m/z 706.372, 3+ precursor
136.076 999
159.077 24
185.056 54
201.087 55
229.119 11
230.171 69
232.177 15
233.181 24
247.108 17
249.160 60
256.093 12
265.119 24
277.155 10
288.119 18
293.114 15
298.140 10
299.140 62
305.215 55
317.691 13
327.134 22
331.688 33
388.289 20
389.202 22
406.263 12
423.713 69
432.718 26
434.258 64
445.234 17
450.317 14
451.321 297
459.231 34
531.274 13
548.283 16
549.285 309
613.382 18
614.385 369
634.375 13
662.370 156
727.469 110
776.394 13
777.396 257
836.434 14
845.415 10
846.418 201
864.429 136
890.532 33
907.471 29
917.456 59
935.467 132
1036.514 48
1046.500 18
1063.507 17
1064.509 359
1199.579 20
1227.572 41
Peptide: (+304.21)-EDIDSAEYYLYK(+304.21) (99%)
PTMs: a TMTpro tag on the N-terminus and a TMTpro tag on K12
Calculated monoisotopic mass: 2116.0861 Da
Share of listed intensity explained: 89%
Cleavages seen: 11 of 11
Precursor neutral mass: 2116.094 Da
Peaks accounted for:
ion	m/z
immonium Y	136.08
internal SA	159.08
internal AE	201.09
internal DI	229.12
internal YL-CO	249.16
internal EY-CO	265.12
internal YL	277.16
internal SAE	288.12
internal EY	293.11
internal YY-CO	299.14
tag ion	305.22
internal YY	327.13
a1	406.26
b1	434.26
y1	451.32
b2-H2O	531.27
b2	549.29
y2	614.39
a3	634.38
b3	662.37
y3	727.47
y10-NH3(2+)	776.39
b4	777.40
a5	836.43
b5-H2O	846.42
b5	864.43
y4	890.53
a6	907.47
b6-H2O	917.46
b6	935.47
a7	1036.51
b7-H2O	1046.50
b7	1064.51
a8	1199.58
b8	1227.57

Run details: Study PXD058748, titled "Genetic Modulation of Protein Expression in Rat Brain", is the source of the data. Species: Rattus norvegicus. The sample: material: whole brain. Protein cleavage by trypsin. Peptides were fragmented with HCD and the spectra were recorded on Orbitrap Fusion.